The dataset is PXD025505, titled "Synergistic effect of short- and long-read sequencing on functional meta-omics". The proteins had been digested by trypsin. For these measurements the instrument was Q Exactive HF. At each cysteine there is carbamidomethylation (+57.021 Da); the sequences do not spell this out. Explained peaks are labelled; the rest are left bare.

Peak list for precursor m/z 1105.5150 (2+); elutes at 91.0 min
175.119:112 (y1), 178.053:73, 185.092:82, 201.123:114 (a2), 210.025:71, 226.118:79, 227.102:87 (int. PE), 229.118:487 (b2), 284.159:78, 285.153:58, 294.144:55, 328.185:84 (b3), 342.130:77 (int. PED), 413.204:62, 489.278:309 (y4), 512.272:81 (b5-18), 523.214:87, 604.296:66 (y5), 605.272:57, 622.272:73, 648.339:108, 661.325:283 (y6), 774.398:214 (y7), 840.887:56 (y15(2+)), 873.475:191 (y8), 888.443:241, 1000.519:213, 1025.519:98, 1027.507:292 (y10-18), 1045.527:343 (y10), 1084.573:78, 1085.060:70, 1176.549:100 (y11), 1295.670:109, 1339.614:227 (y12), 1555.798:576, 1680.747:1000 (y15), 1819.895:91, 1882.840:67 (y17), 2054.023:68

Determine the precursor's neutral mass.
Multiplying (m/z − 1.00728) by 2 gives a neutral mass of 2209.015 Da.

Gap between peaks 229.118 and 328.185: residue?
A difference of 99.067 is observed; it matches valine (V), residue mass 99.068.

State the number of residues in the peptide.
The peptide is 20 residues long.

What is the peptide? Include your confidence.
1. VEVTTPEDYMGDVIGDINSR | 99%

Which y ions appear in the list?
y1, y4, y5, y6, y7, y8, y10, y11, y12, y15 and y17.

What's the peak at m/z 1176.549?
m/z 1176.549 is identified as y11, representing the last 11 residues (MGDVIGDINSR), charge 1+.

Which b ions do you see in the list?
b2 and b3.

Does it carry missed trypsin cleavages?
It has none.